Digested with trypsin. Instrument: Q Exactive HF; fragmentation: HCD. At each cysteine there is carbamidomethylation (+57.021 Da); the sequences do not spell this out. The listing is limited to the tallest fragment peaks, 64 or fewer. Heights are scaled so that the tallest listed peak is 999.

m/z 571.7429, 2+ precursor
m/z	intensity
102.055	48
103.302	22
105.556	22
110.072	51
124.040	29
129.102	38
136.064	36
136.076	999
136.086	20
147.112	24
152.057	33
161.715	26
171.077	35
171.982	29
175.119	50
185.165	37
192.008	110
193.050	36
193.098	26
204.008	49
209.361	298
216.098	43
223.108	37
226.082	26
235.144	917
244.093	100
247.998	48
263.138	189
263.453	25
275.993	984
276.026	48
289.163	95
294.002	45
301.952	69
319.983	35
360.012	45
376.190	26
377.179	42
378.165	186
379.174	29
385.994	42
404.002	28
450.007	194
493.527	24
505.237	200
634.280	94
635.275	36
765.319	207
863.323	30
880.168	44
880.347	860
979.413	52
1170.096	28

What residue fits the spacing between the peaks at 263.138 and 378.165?
A difference of 115.027 is observed; it matches aspartate (D), residue mass 115.027.

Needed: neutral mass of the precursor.
Mass (neutral) 1141.471 Da, computed as (m/z − 1.00728) × 2.

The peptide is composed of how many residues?
Peptide length = 9 residues.

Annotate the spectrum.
[(102.055, "Imm-E"), (136.076, "Imm-Y"), (175.119, "y1+"), (216.098, "internal-EN-CO"), (226.082, "internal-EN-H2O"), (235.144, "a2+"), (244.093, "internal-EN"), (263.138, "b2+"), (289.163, "y2+"), (378.165, "b3+"), (505.237, "y4+"), (634.280, "y5+"), (765.319, "y6+"), (863.323, "y7-NH3+"), (880.347, "y7+"), (979.413, "y8+")]

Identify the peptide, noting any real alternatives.
YVDMESENR [secure, 99%]

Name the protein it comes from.
Uncharacterized zinc finger CCHC domain-containing protein At4g19190 (At4g19190, Q8VZ67), residues 501 to 509; the same sequence is also encoded elsewhere (other genes: 2).

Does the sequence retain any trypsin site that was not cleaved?
None.